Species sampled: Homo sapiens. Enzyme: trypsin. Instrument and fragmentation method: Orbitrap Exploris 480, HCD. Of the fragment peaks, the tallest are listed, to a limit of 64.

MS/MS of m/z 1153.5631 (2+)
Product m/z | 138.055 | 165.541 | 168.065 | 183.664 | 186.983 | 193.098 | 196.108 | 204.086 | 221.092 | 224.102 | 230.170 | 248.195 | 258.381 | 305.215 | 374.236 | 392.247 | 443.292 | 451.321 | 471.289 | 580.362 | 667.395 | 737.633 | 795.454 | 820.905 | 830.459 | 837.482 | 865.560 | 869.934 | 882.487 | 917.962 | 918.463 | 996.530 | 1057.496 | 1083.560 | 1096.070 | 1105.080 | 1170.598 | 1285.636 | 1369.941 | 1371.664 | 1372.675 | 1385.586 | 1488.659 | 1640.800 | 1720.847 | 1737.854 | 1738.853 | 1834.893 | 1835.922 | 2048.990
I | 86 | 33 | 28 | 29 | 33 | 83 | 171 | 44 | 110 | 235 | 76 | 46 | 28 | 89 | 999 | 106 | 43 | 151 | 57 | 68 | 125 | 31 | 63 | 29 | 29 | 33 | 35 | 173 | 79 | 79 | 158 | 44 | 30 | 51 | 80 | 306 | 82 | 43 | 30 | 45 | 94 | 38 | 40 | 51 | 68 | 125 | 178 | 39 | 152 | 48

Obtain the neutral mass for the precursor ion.
It is 2305.112 Da, since (m/z − 1.00728) × 2 gives that value.

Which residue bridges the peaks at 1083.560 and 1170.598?
They sit 87.038 apart, and that matches serine (S) (residue mass 87.032).

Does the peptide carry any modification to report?
Yes, it carries a TMTpro tag on the N-terminus, phosphorylation on S1 and a TMTpro tag on K16.

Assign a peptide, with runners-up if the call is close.
(tmtpro)-S(ph)PPPTASNSSNSQSEK(tmtpro)
How sure: 0.99

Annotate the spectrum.
305.215: whole tag
451.321: y1
471.289: b2-98
580.362: y2
667.395: y3
795.454: y4
820.905: y13^2+
837.482: b6-98
882.487: y5
917.962: y15^2+
918.463: y15^2+ iso1
996.530: y6
1083.560: y7
1170.598: y8
1371.664: y10
1640.800: y13
1720.847: y14-17
1737.854: y14
1738.853: y14 iso1
1834.893: y15

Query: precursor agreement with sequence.
Error +1.4 ppm vs. calculated m/z 1153.5615.

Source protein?
Mesoderm induction early response protein 1 (MIER1, Q8N108), residues 377 to 392.